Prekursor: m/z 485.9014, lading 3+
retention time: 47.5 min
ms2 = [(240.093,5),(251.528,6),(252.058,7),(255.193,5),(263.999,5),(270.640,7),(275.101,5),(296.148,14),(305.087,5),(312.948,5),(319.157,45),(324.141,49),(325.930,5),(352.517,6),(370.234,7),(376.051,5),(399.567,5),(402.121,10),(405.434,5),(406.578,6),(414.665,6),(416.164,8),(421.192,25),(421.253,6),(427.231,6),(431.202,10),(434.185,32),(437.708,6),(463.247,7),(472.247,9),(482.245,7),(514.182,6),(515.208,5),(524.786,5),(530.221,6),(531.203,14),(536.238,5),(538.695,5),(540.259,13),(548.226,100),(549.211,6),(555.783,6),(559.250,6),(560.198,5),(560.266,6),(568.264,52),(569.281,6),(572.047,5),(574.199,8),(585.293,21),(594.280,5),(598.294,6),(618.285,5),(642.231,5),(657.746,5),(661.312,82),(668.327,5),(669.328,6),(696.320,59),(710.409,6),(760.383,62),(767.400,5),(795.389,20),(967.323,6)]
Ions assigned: 319.16 is y3 | 434.19 is y4 | 548.23 is y5 | 661.31 is y6 | 760.38 is y7 | 324.14 is b2 | 421.19 is b3 | 568.26 is b4 | 696.32 is b5 | 795.39 is b6 | 569.28 is b9²⁺ | 530.22 is y5-H2O | 531.20 is y5-NH3 | 560.27 is b9-H2O²⁺ | 296.15 is a2 | 668.33 is a5 | 402.12 is internal NDGD | 431.20 is internal WPF
Suggested sequence: HWPFQVINDGDK
Conf.: confident, 99%
Precursor mass error: -8.2 ppm | Cleavages seen: 8 of 11 | Protein match: Heat shock 70 kDa protein 1A (HSPA1A, P0DMV8) | Residues: 89-100 | Observed mass: 1454.682 Da | Order not fixed by the main ion series: H1-W2, G10-K12

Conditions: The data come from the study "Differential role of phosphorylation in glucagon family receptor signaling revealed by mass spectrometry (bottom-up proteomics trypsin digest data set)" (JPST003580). The biological source of the sample is Homo sapiens. Sample conditions: strain: FreeStyle 293-F; material: cells; treatment: vehicle (DMSO); time: 10 min. Proteolytic enzyme: trypsin.